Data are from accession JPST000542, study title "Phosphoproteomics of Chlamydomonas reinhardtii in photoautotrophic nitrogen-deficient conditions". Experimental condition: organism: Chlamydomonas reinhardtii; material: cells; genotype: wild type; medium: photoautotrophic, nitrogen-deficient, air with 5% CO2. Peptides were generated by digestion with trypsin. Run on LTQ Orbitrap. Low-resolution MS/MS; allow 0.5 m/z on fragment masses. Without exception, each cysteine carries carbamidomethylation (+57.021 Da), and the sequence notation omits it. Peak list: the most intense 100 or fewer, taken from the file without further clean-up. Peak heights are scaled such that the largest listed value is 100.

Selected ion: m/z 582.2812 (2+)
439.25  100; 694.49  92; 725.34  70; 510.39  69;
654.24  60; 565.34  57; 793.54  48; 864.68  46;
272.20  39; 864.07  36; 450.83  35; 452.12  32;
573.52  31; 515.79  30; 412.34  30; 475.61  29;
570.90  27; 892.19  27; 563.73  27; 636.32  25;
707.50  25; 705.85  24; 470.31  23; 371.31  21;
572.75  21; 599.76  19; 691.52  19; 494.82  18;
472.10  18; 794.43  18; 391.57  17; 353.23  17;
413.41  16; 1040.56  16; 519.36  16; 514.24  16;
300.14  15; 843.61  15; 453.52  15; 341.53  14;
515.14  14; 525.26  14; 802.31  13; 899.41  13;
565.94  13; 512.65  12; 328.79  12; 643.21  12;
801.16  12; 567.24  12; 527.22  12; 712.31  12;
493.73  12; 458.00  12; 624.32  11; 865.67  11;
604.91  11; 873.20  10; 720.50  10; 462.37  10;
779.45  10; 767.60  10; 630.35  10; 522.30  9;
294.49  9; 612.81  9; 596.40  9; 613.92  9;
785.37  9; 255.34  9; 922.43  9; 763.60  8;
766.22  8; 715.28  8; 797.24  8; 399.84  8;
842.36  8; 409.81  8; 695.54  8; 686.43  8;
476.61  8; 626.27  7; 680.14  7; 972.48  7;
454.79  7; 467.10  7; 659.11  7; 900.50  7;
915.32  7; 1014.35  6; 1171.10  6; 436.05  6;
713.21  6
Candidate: GGGGAAVLAAS(ph)PR [confident]
Modifications: phosphorylation on S11
Formula: C45H79N16O18P
Calculated mass: 1162.5496 Da
Precursor error: -1.5 ppm
Explained intensity: 45%
Cleavages seen: 6 of 12
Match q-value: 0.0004
Annotated peaks:
m/z 439.25: y(3)
m/z 694.49: y(6)
m/z 725.34: b(10)
m/z 510.39: y(4)
m/z 654.24: b(9)
m/z 565.34: b(8)-H2O
m/z 793.54: y(7)
m/z 864.68: y(8)
m/z 272.20: y(2)
m/z 573.52: p-H2O++
m/z 412.34: y(4)-H3PO4
m/z 636.32: b(9)-H2O
m/z 707.50: b(10)-H2O
m/z 470.31: b(7)
m/z 371.31: b(6)
m/z 353.23: b(6)-H2O
m/z 300.14: b(5)
m/z 865.67: y(8) M+1
m/z 596.40: y(6)-H3PO4
m/z 972.48: b(12)-NH3